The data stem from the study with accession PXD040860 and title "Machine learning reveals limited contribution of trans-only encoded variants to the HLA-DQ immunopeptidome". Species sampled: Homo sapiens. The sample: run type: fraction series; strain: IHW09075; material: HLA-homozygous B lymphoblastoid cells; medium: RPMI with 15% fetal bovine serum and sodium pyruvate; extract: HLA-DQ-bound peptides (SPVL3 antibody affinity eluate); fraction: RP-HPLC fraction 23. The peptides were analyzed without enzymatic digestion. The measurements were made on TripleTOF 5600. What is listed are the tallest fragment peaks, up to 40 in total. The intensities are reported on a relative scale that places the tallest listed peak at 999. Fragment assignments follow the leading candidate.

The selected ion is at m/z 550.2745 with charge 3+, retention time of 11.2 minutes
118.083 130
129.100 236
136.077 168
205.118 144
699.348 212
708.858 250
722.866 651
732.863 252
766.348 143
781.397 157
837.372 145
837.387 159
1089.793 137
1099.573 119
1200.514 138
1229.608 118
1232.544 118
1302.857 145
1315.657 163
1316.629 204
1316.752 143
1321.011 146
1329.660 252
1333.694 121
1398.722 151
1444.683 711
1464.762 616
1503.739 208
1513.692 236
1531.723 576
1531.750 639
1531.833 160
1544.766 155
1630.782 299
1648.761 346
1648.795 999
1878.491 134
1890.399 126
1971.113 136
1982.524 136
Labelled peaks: 118.083 is y1; 205.118 is y2; 837.387 is y8; 1464.762 is y14; 732.863 is y14(2+); 781.397 is y15(2+); 699.348 is b7; 1229.608 is b12; 1316.629 is b13; 1444.683 is b14; 722.866 is b14(2+); 1531.723 is b15; 766.348 is b15(2+); 1544.766 is y15-NH3; 1513.692 is b15-H2O; 1503.739 is a15; 1648.795 is parent
Sequence: SPGERATLSCRASQSV
Conf.: 99%
Alternative assignments: none
Precursor mass error: +1.1 ppm; Backbone bonds with an ion: 8 of 15; Order not fixed by the main ion series: G3-T7, S9-A12